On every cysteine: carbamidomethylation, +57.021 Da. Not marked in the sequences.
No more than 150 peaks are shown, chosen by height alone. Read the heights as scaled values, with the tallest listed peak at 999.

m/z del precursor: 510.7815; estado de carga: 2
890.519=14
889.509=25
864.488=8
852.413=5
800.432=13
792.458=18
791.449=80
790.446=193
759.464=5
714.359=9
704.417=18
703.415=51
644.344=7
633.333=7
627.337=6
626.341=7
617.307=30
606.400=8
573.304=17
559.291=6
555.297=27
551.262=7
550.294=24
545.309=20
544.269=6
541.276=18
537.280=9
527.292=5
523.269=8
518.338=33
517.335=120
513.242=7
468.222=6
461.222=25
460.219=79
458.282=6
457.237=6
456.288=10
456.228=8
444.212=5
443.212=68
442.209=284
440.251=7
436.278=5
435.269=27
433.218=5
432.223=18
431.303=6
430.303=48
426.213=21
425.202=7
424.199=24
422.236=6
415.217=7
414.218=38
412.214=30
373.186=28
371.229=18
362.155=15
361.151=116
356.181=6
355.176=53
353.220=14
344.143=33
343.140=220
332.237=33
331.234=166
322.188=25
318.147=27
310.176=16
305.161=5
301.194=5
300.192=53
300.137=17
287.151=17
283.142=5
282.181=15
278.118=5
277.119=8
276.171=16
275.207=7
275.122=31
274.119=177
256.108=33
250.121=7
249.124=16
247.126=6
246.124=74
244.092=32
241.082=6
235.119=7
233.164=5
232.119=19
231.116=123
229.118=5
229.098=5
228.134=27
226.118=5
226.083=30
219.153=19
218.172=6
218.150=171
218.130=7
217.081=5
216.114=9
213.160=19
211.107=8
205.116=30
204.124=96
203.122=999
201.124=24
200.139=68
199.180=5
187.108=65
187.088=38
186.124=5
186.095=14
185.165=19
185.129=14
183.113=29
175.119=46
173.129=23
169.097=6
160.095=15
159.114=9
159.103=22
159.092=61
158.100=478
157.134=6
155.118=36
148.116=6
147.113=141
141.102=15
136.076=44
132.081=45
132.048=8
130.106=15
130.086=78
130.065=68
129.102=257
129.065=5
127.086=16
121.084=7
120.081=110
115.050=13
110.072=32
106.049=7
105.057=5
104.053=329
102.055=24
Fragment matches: 147.113 -> y1 +K; 218.150 -> y2 +A; 331.234 -> y3 +I; 430.303 -> y4 +V; 517.335 -> y5 +S; 703.415 -> y6 +W; 790.446 -> y7 +S; 889.509 -> y8 +V; 231.116 -> b2 +MV; 318.147 -> b3 +S; 129.102 -> y1-H2O; 130.086 -> y1-NH3; 200.139 -> y2-H2O; 201.124 -> y2-NH3; 300.137 -> b3-H2O; 203.122 -> a2; 157.134 -> internal-IA-CO; 159.114 -> internal-VS-CO; 169.097 -> internal-VS-H2O; 185.129 -> internal-IA; 185.165 -> internal-VI-CO; 187.108 -> internal-VS; 213.160 -> internal-VI; 246.124 -> internal-SW-CO; 256.108 -> internal-SW-H2O; 274.119 -> internal-SW; 282.181 -> internal-SVI-H2O; 300.192 -> internal-SVI; 343.140 -> internal-SWS-H2O; 355.176 -> internal-VSW-H2O; 361.151 -> internal-SWS; 371.229 -> internal-SVIA; 373.186 -> internal-VSW; 460.219 -> internal-VSWS; 104.053 -> imm(M); 159.092 -> imm(W); 105.057 -> imm(M) 13C; 130.106 -> y1-H2O 13C; 148.116 -> y1 13C; 160.095 -> imm(W) 13C; 204.124 -> a2 13C; 219.153 -> y2 13C; 232.119 -> b2 13C; 247.126 -> internal-SW-CO 13C; 275.122 -> internal-SW 13C; 301.194 -> internal-SVI 13C; 332.237 -> y3 13C; 344.143 -> internal-SWS-H2O 13C; 356.181 -> internal-VSW-H2O 13C; 362.155 -> internal-SWS 13C; 431.303 -> y4 13C; 461.222 -> internal-VSWS 13C; 518.338 -> y5 13C; 704.417 -> y6 13C; 791.449 -> y7 13C; 792.458 -> y7 13C2; 890.519 -> y8 13C
Ranking:
  MVSWSVIAK - 0.99
Monoisotopic mass: 1019.5474 Da | Precursor error: +1.0 ppm | Cleavages seen: 8 of 8 | Measured neutral mass: 1019.548 Da

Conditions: organism=Homo sapiens. The sample: material: ejaculated spermatozoa. The digest was prepared with trypsin. Fragmentation used: HCD.